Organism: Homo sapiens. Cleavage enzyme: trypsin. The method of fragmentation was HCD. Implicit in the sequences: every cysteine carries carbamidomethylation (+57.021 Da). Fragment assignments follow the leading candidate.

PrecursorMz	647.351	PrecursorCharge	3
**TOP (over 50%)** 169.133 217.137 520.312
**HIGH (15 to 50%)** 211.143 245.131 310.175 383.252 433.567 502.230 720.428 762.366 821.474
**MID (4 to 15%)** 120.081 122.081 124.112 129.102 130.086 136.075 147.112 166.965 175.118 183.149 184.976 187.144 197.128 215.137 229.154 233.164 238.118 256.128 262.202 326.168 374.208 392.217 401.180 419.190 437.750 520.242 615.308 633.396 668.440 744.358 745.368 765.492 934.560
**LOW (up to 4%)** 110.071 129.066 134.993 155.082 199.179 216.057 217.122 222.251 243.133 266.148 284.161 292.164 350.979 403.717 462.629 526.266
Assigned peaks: 520.31 y4 | 217.14 a2 | 821.47 y7 | 310.18 y2 | 720.43 y6 | 211.14 int. IP | 245.13 b2 | 215.14 int. TL | 129.10 y1-18 | 238.12 int. PGT-18 | 136.08 Y immonium | 520.24 int. PGTYT | 183.15 int. IP-28 | 197.13 int. TL-18 | 633.40 y5 | 374.21 int. PLY | 147.11 y1 | 934.56 y8 | 256.13 int. PGT | 419.19 int. PGTY | 187.14 int. TL-28 | 130.09 y1-17 | 243.13 int. LE | 292.16 y2-18 | 155.08 int. PG
Top candidate: LMPGTYTLEITSIPLYK, probability 0.99
Modified residues: none | Monoisotopic mass: 1939.0376 Da | Matched intensity: 56% | Protein's organism: Homo sapiens | Order not shown by the fragments: L1-M2, P3-E9, P14-L15